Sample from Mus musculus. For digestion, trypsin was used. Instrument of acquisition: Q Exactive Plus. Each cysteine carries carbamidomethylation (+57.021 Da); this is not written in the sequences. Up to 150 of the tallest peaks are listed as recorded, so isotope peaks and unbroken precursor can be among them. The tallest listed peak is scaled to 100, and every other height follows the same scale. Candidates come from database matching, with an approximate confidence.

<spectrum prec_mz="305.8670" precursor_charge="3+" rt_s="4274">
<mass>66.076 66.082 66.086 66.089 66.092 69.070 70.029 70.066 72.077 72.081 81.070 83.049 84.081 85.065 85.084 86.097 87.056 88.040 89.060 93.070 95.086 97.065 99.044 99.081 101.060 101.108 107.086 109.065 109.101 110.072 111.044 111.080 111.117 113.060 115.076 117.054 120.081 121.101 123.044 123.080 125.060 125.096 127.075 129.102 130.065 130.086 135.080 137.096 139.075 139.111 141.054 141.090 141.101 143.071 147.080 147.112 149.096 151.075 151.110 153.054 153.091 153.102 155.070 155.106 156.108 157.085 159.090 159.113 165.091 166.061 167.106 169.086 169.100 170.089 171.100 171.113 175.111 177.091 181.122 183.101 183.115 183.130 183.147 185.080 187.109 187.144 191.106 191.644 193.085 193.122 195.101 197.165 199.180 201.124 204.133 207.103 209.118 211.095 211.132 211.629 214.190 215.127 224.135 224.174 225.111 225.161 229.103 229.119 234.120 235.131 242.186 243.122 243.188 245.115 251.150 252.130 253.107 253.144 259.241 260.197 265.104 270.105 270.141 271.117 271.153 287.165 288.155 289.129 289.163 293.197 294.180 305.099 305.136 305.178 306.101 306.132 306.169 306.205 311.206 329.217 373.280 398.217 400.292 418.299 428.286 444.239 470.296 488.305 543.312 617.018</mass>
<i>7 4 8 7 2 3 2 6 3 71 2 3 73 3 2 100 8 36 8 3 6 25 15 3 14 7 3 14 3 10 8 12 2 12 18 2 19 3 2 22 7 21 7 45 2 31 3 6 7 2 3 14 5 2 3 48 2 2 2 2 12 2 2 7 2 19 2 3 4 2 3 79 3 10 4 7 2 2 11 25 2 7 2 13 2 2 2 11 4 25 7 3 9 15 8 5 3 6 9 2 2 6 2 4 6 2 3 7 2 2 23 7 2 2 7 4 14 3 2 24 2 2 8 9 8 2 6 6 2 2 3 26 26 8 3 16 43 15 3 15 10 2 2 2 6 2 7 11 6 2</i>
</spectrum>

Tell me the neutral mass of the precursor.
(m/z − 1.00728) × 3 = 914.579 Da.

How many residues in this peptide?
8 amino acid residues.

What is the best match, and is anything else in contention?
* KLSVDLIK [0.99]

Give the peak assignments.
Imm-V = 72.081 | Imm-K-NH3 = 84.081 | Imm-K-NH3 isotope = 85.084 | Imm-L/I = 86.097 | Imm-D = 88.040 | a1 = 101.108 | y1-H2O = 129.102 | y1-NH3 = 130.086 | y1 = 147.112 | y3²⁺ = 187.144 | a2 = 214.190 | b2-H2O = 224.174 | b2-NH3 = 225.161 | b2 = 242.186 | b2 isotope = 243.188 | y2 = 260.197 | b3-H2O = 311.206 | b3 = 329.217 | y3 = 373.280 | a4 = 400.292 | b4 = 428.286 | y4-H2O = 470.296 | y4 = 488.305 | b5 = 543.312

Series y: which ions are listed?
y1, y2, y3 and y4.

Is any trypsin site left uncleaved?
The count is 1, after K1.